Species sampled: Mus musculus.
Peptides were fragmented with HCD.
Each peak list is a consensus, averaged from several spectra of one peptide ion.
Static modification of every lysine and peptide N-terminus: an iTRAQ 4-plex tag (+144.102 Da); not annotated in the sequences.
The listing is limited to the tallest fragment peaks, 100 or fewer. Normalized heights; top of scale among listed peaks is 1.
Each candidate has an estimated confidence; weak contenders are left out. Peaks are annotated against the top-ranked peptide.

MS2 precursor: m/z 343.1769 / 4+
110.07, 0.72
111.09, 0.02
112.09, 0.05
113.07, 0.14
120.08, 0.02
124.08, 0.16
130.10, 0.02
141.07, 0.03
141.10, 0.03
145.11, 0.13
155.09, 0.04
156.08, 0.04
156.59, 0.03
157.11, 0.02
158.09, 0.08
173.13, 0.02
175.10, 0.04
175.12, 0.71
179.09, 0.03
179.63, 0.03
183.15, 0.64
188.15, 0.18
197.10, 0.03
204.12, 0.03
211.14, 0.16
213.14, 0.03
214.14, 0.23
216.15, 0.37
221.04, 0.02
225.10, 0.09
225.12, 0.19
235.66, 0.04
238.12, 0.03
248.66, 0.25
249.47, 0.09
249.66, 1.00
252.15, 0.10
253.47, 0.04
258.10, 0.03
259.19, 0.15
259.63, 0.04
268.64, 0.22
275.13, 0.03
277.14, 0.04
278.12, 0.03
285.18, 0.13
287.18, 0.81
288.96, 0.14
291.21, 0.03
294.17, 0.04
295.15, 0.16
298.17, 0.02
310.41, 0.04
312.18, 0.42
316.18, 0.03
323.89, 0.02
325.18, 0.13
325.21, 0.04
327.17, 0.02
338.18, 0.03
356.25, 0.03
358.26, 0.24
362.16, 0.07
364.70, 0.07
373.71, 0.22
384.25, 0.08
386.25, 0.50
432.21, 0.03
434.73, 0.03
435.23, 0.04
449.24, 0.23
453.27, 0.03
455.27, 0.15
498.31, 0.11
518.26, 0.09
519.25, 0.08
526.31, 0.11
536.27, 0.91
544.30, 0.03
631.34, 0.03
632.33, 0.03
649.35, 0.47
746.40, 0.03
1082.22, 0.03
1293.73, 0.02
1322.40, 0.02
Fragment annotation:
* 536.27 = y4
* 287.18 = b2
* 110.07 = imm. H
* 175.12 = y1
* 183.15 = int PL-CO
* 386.25 = b3
* 649.35 = y5
* 312.18 = y2
* 216.15 = b1
* 358.26 = a3
* 449.24 = y3
* 373.71 = y6^2
* 268.64 = y4^2
* 225.12 = y3^2
* 188.15 = a1
* 295.15 = y2-NH3
* 211.14 = int PL
* 455.27 = b4-H3PO4
* 259.19 = a2
* 325.18 = y5^2
* 145.11 = cleaved tag
* 526.31 = b5-H3PO4
* 249.47 = y6^3
* 518.26 = y4-H2O
* 225.10 = int SH
* 158.09 = y1-NH3
* 519.25 = y4-NH3
* 364.70 = y6-H2O^2
* 362.16 = int SHH
* 112.09 = imm. R-NH3
* 259.63 = y4-H2O^2
* 294.17 = y2-H2O
* 435.23 = int PLSH
* 275.13 = int HH
* 632.33 = y5-NH3
* 197.10 = int SH-CO
* 631.34 = y5-H2O
* 156.59 = y2^2
* 316.18 = y5-H2O^2
* 746.40 = y6
* 432.21 = y3-NH3
* 338.18 = int LSH
* 298.17 = int PLS
* 157.11 = y1-H2O
What it could be:
- AAVS(ph)APLSHHR, probability 0.99
Modifications: phosphorylation on S4; Theoretical neutral mass: 1368.6785 Da; Backbone bonds with an ion: 9 of 10; Order not shown by the fragments: S4-A5